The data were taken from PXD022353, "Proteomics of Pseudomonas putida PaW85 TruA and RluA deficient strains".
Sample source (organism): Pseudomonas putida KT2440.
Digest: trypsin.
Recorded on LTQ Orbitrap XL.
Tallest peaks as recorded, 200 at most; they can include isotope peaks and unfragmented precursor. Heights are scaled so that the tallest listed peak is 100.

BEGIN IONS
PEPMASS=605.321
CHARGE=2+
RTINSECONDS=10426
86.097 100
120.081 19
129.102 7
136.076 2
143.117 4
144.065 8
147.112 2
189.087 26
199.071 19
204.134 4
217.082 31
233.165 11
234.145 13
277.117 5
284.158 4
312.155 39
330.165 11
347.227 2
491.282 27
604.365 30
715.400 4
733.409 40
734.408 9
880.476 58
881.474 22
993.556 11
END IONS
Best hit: DTLFEIGSLSK - 0.95
Mods: none; Molecular formula: C54H88N12O19; Theoretical neutral mass: 1208.6289 Da; Explained intensity: 87%; Bonds covered: 7 of 10; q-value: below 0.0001; Observed mass: 1208.627 Da
Assigned peaks: 147.112: y1, 234.145: y2, 347.227: y3, 491.282: y5, 733.409: y7, 880.476: y8, 993.556: y9, 217.082: b2, 330.165: b3, 129.102: y1-H2O, 715.400: y7-H2O, 199.071: b2-H2O, 312.155: b3-H2O, 189.087: a2, 277.117: int(FE), 86.097: imm. L/I, 120.081: imm. F, 734.408: y7 M+1, 881.474: y8 M+1